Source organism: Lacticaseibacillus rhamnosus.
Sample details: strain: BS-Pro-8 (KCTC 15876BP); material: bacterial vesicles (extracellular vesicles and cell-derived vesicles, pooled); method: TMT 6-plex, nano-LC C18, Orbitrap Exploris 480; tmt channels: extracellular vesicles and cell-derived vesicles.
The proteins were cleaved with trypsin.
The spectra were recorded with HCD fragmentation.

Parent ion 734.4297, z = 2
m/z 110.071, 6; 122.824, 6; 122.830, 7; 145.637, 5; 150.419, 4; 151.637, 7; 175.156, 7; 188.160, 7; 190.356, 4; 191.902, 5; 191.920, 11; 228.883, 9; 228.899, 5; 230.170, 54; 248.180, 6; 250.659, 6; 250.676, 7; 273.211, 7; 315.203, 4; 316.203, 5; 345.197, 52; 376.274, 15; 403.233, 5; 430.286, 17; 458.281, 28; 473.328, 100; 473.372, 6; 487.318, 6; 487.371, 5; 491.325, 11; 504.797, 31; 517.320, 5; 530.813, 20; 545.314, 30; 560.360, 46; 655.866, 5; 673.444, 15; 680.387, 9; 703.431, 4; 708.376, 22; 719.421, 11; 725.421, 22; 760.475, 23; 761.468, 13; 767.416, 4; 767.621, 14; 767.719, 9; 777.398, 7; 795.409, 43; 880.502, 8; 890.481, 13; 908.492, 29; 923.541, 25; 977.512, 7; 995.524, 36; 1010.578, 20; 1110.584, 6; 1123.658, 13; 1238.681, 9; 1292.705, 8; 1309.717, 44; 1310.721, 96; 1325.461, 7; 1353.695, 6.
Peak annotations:
- 473.328: y2
- 230.170: intact tag
- 345.197: b1
- 560.360: y3
- 795.409: b5
- 995.524: b7
- 545.314: b3
- 908.492: b6
- 458.281: b2
- 923.541: y6
- 760.475: y5
- 725.421: precursor-H2O(2+)
- 708.376: b4
- 1010.578: y7
- 430.286: a2
- 376.274: y1
- 673.444: y4
- 890.481: b6-H2O
- 1123.658: y8
- 880.502: a6
- 977.512: b7-H2O
- 777.398: b5-H2O
- 517.320: a3
- 767.416: a5
Possible peptides:
* [+229.1629]-DLSYSISPK[+229.1629] [confident]
Modifications: a TMT 6/10/11-plex tag on the N-terminus and a TMT 6/10/11-plex tag on K9; Monoisotopic mass: 1466.8386 Da; Intensity explained: 59%; Bonds covered: 8 of 8; Neutral mass: 1466.845 Da; Order not fixed by the main ion series: none